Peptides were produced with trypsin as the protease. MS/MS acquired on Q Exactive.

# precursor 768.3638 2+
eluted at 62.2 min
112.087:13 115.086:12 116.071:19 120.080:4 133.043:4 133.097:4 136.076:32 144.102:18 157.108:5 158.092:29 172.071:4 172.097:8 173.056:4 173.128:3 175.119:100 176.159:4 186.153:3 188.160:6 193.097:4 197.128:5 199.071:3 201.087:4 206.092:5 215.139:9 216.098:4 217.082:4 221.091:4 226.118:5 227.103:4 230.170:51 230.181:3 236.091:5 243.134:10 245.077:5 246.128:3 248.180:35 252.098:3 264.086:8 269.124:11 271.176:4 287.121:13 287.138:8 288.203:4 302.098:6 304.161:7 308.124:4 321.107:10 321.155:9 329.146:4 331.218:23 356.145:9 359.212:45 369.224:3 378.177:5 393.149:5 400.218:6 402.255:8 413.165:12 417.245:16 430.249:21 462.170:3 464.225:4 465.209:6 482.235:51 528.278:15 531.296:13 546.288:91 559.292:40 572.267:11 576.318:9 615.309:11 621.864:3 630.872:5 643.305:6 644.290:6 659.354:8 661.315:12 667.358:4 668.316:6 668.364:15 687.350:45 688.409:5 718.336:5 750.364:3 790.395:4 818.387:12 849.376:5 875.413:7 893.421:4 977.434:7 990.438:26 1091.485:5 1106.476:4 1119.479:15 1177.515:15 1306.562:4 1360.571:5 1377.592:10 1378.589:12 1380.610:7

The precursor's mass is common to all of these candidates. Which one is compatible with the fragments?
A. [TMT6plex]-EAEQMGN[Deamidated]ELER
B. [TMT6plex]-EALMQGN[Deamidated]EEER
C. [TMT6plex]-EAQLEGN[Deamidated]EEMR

Which one? A, [TMT6plex]-EAEQMGN[Deamidated]ELER. Matched b and y ions per candidate: 18 for A, 6 for B and 5 for C.

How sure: 0.99
Identified fragments: 112.087 -> imm. R-17; 157.108 -> y1-18; 158.092 -> y1-17; 173.056 -> int. GN[Deamidated]; 175.119 -> y1; 201.087 -> int. AE; 215.139 -> int. EL-28; 217.082 -> int. N[Deamidated]E-28; 230.170 -> whole tag; 243.134 -> int. EL; 245.077 -> int. N[Deamidated]E; 287.138 -> y2-17; 302.098 -> int. GN[Deamidated]E; 304.161 -> y2; 329.146 -> int. AEQ; 331.218 -> a1; 359.212 -> b1; 400.218 -> y3-17; 402.255 -> a2; 417.245 -> y3; 430.249 -> b2; 528.278 -> y4-18; 531.296 -> a3; 546.288 -> y4; 559.292 -> b3; 643.305 -> y5-18; 644.290 -> y5-17; 659.354 -> a4; 661.315 -> y5; 687.350 -> b4; 718.336 -> y6; 790.395 -> a5; 818.387 -> b5; 849.376 -> y7; 875.413 -> b6; 977.434 -> y8; 990.438 -> b7; 1091.485 -> a8; 1106.476 -> y9; 1119.479 -> b8; 1177.515 -> y10